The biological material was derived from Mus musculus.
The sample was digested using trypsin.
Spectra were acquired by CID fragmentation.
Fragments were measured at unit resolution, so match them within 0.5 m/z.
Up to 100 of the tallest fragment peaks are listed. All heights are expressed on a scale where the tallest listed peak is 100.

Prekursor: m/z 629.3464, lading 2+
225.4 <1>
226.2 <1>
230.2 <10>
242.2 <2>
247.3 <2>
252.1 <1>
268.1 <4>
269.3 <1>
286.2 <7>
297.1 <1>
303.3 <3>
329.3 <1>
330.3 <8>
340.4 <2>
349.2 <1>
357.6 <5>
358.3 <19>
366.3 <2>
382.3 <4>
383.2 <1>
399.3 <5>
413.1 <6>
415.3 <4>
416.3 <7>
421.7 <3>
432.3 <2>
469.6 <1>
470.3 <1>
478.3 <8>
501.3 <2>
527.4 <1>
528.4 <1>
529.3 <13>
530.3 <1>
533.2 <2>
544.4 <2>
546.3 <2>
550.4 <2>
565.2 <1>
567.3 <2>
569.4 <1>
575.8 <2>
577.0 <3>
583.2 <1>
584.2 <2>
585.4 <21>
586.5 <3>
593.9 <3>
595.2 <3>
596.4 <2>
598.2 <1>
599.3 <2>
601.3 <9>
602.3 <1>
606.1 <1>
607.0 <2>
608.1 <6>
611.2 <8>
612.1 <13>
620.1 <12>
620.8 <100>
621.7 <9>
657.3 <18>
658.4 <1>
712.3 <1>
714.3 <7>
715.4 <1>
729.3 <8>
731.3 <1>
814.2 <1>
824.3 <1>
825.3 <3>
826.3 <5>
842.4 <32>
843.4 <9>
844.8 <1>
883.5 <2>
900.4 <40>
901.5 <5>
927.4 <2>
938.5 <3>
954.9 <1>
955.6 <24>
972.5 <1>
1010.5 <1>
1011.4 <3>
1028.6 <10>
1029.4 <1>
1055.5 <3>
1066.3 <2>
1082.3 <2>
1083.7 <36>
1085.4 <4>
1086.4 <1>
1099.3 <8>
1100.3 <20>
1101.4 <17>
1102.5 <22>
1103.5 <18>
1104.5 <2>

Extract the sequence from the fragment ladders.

The 2+ precursor at m/z 629.3464 corresponds to a neutral mass of 1256.678 Da.

y series | from C-terminus | start H2O + H+ (19.018):
y ion 416.3: +397.3 = a gap that this step does not resolve
y ion 601.3: +185.0 = possibly A + N, or G + Q
y ion 729.3: +128.0 = Q
y ion 843.4: +114.1 = N
y ion 900.4: +57.0 = G
What is left from the last y ion to MH+: 357.3 = Q with the terminal +229.16

b ladder as read from the N-terminus, with a proton (1.007) as the base:
b1 358.3: +357.3 = Q with the terminal +229.16
b2 415.3: +57.0 = G
b3 529.3: +114.0 = N
b4 657.3: +128.0 = Q
b5 714.3: +57.0 = G
b6 842.4: +128.1 = Q
b7 955.6: +113.2 = L/I
b8 1083.7: +128.1 = Q
The last b ion falls 156.0 short of MH+ minus water, which corresponds to R

The matching peptide is [TMT6plex]-QGNQGQLQR; 1256.679 Da is its calculated mass. The ladders do not distinguish L from I.

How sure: confident, 99%
Marked peaks: 286.2 (y2-NH3), 330.3 (a1), 358.3 (b1), 399.3 (y3-NH3), 415.3 (b2), 416.3 (y3), 501.3 (a3), 529.3 (b3), 530.3 (b3 isotope), 601.3 (y5), 602.3 (y5 isotope), 620.8 (precursor-H2O++), 657.3 (b4), 658.4 (b4 isotope), 714.3 (b5), 715.4 (b5 isotope), 729.3 (y6), 825.3 (b6-NH3), 826.3 (y7-NH3), 842.4 (b6), 843.4 (y7), 900.4 (y8), 901.5 (y8 isotope), 938.5 (b7-NH3), 955.6 (b7), 1055.5 (a8), 1083.7 (b8)